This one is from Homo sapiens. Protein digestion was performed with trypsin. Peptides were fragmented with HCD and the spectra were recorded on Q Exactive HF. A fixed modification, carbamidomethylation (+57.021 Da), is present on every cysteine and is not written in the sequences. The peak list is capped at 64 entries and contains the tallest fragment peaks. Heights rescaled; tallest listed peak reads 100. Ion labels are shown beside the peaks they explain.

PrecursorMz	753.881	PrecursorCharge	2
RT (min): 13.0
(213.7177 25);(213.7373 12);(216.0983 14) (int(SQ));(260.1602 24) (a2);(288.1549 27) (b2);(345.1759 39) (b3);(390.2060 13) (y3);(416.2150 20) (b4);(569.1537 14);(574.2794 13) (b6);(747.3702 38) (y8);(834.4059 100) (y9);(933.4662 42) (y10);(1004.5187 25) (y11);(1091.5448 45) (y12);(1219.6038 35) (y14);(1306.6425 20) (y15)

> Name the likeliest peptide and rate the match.
K[+72.0211]SGASAVSGGSGVSQR
Confidence in the match: good

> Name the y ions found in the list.
y3, y8, y9, y10, y11, y12, y14 and y15.

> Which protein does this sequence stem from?
RNA polymerase II elongation factor ELL (ELL, P55199), residues 190 to 205.

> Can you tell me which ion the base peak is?
m/z 834.4059 corresponds to y9, i.e. the last 9 residues (SGGSGVSQR), charge 1+.